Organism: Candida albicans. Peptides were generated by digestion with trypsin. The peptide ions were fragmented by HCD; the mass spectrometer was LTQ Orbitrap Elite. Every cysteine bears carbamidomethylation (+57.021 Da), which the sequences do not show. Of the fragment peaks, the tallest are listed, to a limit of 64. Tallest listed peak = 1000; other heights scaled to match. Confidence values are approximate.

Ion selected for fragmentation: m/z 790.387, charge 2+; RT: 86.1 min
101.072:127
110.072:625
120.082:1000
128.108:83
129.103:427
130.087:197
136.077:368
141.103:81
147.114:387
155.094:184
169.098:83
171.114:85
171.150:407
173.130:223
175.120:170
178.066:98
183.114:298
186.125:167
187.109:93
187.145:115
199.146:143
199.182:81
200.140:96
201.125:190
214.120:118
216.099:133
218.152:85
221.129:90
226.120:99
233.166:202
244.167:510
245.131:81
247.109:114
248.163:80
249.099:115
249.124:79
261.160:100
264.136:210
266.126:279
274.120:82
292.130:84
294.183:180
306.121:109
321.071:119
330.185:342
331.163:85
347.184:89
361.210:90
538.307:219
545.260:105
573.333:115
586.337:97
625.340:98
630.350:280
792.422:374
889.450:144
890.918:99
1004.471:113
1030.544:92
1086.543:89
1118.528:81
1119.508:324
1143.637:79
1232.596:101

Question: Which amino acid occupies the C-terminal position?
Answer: It is lysine (K).

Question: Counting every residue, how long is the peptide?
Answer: It has 14 residues.

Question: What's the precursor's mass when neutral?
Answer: That works out to 1578.759 Da: (m/z − 1.00728) × 2.

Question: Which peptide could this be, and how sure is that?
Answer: VTFLN[+0.9840]DCVGPEVTK (very strong)

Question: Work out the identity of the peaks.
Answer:
147.114 y1+
248.163 y2+
573.333 y5+
630.350 y6+
889.450 y8+
1004.471 y9+
1119.508 y10+
1232.596 y11+
201.125 b2+
129.103 y1-H2O+
130.087 y1-NH3+
183.114 b2-H2O+
330.185 b3-H2O+
173.130 a2+
120.082 imm. F

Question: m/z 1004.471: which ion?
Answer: Identity of m/z 1004.471: y9+ - the last 9 residues (DCVGPEVTK), charge 1+.

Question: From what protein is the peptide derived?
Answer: Phosphoglycerate kinase (PGK1, P46273), residues 92 to 105.